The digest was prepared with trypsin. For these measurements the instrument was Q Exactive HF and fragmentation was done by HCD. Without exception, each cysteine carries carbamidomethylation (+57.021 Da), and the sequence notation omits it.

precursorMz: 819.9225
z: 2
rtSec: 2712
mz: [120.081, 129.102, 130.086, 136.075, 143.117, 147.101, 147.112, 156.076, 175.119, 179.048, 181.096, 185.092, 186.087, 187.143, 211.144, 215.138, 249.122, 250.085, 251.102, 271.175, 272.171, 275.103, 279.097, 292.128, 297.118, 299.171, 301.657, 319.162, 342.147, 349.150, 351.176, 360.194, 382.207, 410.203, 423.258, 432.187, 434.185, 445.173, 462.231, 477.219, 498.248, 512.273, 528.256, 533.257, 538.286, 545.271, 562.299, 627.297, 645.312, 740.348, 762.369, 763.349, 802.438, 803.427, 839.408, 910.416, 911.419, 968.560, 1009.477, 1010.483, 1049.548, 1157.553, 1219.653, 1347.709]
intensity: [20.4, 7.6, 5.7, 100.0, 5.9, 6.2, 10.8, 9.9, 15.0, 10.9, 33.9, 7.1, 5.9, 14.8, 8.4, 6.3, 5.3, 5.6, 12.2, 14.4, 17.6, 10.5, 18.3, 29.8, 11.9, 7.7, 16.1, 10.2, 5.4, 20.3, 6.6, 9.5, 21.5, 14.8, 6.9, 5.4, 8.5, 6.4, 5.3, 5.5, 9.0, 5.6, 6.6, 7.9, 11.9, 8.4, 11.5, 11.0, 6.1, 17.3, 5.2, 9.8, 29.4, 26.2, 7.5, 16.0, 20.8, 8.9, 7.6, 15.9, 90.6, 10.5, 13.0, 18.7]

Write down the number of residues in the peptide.
It has 15 residues.

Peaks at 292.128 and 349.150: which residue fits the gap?
The peaks are 57.022 apart, matching glycine (G) with residue mass 57.021.

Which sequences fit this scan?
YQGAGIPLVSDDYLK - almost certain, 99%

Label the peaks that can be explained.
* 129.102 = y1-18
* 130.086 = y1-17
* 136.075 = Imm-Y
* 147.112 = y1
* 186.087 = int. GAG
* 275.103 = b2-17
* 292.128 = b2
* 299.171 = int. GAGI
* 349.150 = b3
* 423.258 = y3
* 512.273 = int. PLVSD
* 538.286 = y4
* 627.297 = int. PLVSDD
* 740.348 = y6
* 839.408 = y7
* 1049.548 = y9
* 1219.653 = y11
* 1347.709 = y13